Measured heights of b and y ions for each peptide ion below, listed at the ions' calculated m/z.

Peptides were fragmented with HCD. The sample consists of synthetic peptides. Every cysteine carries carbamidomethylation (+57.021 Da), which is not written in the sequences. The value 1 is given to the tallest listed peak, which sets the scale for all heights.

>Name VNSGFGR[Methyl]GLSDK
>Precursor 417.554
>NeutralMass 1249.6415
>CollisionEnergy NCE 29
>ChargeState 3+
Mass	Relative	annotation
147.113	0.280	y1
214.119	0.170	b2
262.140	0.130	y2
349.172	0.110	y3
373.711	0.110	y7^2
447.246	0.180	y8^2
475.756	0.320	y9^2
519.277	1.000	y5
576.294	0.560	y11^2
746.416	0.140	y7
893.484	0.060	y8
950.505	0.100	y9
//

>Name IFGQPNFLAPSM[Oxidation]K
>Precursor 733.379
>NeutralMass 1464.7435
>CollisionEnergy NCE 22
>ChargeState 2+
Mass	Relative	annotation
261.160	0.294	b2
318.181	0.059	b3
446.240	0.431	b4
478.233	0.431	y4
510.763	0.157	y9^2
549.270	0.177	y5
574.792	0.039	y10^2
603.303	0.098	y11^2
662.354	0.059	y6
676.837	0.137	y12^2
804.404	0.039	b7
809.423	0.039	y7
917.488	0.059	b8
988.525	0.196	b9
1020.518	1.000	y9
1205.598	0.235	y11
//

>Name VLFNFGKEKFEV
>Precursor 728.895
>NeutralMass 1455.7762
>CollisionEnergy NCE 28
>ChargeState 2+
Mass	Relative	annotation
213.160	0.950	b2
247.129	0.110	y2
360.228	0.180	b3
474.271	0.180	b4
522.292	0.120	y4
549.285	0.190	y9^2
605.835	0.230	b10^2
621.340	0.140	b5
622.819	1.000	y10^2
651.335	0.160	y5
670.356	0.540	b11^2
679.361	0.710	y11^2
779.430	0.070	y6
836.451	0.460	y7
935.499	0.070	b8
983.520	0.290	y8
1063.594	0.230	b9
1097.563	0.450	y9
1210.662	0.150	b10
1244.631	0.570	y10
//

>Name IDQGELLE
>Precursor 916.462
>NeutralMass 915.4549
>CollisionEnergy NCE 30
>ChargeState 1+
Mass	Relative	annotation
148.060	0.060	y1
229.118	0.300	b2
261.145	0.220	y2
357.177	0.290	b3
414.198	0.280	b4
543.241	1.000	b5
656.325	0.780	b6
688.351	0.070	y6
769.409	0.130	b7
//

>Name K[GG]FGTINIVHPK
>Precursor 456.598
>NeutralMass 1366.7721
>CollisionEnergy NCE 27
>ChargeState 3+
Mass	Relative	annotation
147.113	0.200	y1
244.166	0.810	y2
297.192	0.070	y5^2
354.214	0.110	y6^2
381.224	0.380	y3
390.214	0.100	b2
447.235	0.150	b3
480.293	1.000	y4
548.283	0.830	b4
593.377	0.630	y5
661.367	0.350	b5
707.420	0.820	y6
775.410	0.440	b6
820.504	0.090	y7
//

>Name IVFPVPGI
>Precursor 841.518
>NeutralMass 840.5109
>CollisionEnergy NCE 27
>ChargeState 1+
Mass	Relative	annotation
213.160	0.110	b2
286.176	1.000	y3
360.228	0.150	b3
385.245	0.020	y4
457.281	0.220	b4
482.297	0.260	y5
556.349	0.210	b5
629.366	0.160	y6
653.402	0.010	b6
//

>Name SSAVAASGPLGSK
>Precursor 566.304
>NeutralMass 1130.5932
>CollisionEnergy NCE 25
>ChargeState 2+
Mass	Relative	annotation
175.071	0.040	b2
234.145	0.020	y2
246.108	0.290	b3
291.166	0.060	y3
345.177	0.250	b4
394.219	0.010	y9^2
416.214	0.130	b5
443.753	0.040	y10^2
479.272	0.040	y11^2
487.251	0.070	b6
501.303	0.050	y5
558.325	0.250	y6
574.283	0.050	b7
645.357	0.390	y7
716.394	0.560	y8
787.431	1.000	y9
886.499	0.200	y10
957.536	0.070	y11
//

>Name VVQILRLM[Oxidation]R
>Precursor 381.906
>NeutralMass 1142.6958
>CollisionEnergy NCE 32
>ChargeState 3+
Mass	Relative	annotation
175.119	0.667	y1
199.144	0.333	b2
296.173	0.056	y4^2
352.715	0.111	y5^2
409.257	0.278	y6^2
473.287	1.000	y7^2
522.821	0.444	y8^2
//